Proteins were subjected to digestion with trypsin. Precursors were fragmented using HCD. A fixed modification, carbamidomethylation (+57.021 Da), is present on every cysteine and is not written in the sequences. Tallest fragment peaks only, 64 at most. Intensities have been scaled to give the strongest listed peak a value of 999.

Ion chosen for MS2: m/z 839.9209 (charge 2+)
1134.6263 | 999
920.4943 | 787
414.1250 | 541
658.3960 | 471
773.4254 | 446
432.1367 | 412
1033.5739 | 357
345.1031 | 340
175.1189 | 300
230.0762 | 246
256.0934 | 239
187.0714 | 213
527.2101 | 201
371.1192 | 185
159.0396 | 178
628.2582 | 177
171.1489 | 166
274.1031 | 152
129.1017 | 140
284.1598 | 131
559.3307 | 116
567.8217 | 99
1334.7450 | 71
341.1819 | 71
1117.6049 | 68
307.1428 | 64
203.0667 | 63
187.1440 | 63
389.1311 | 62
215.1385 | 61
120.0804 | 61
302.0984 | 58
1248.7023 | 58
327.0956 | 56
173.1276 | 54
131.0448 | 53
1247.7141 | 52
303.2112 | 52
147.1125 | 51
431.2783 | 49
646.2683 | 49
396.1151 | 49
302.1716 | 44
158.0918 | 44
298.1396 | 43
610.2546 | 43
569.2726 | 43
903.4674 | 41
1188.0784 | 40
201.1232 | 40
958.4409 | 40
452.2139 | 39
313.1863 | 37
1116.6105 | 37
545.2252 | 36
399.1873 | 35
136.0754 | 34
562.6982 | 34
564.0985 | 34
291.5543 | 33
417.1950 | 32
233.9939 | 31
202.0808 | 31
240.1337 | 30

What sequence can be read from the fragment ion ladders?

The 2+ precursor at m/z 839.9209 corresponds to a neutral mass of 1677.827 Da.

The y series is read from the C-terminus and starts from water plus a proton (19.018):
y1 175.1189: +156.1011 = R
y2 303.2112: +128.0923 = K
y3 431.2783: +128.0671 = Q
y4 559.3307: +128.0524 = Q
y5 658.3960: +99.0653 = V
y6 773.4254: +115.0294 = D
y7 920.4943: +147.0689 = F
y8 1033.5739: +113.0796 = L/I
y9 1134.6263: +101.0524 = T
y10 1247.7141: +113.0878 = L/I
y11 1334.7450: +87.0309 = S
Difference between MH+ and the last y ion: 344.09 = a gap (residues unknown)

From the N-terminus, the b series, with one proton (1.007) as its origin:
b1 159.0396: +158.0323 = D with the terminal +43.01
b2 230.0762: +71.0366 = A
b3 345.1031: +115.0269 = D
b4 432.1367: +87.0336 = S
b5 545.2252: +113.0885 = L/I
b6 646.2683: +101.0431 = T

The sequence assigned to this spectrum is (+43.01)-DADSITLFDVQQKR, and its computed mass is 1677.832 Da. The steps do not tell L from I, so the letters chosen there are not shown by the ladders.

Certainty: 99%
Labelled peaks: 175.1189 y1 | 303.2112 y2 | 431.2783 y3 | 559.3307 y4 | 658.3960 y5 | 773.4254 y6 | 920.4943 y7 | 1033.5739 y8 | 1134.6263 y9 | 567.8217 y9++ | 1247.7141 y10 | 1334.7450 y11 | 159.0396 b1 | 230.0762 b2 | 345.1031 b3 | 432.1367 b4 | 545.2252 b5 | 646.2683 b6 | 158.0918 y1-NH3 | 903.4674 y7-NH3 | 1116.6105 y9-H2O | 1117.6049 y9-NH3 | 327.0956 b3-H2O | 414.1250 b4-H2O | 527.2101 b5-H2O | 628.2582 b6-H2O | 131.0448 a1 | 202.0808 a2 | 173.1276 int. SI-CO | 187.0714 int. AD | 187.1440 int. IT-CO | 201.1232 int. SI | 203.0667 int. DS | 215.1385 int. IT | 256.0934 int. ADS-H2O | 274.1031 int. ADS | 284.1598 int. SIT-H2O | 302.1716 int. SIT | 417.1950 int. DSIT | 120.0804 imm F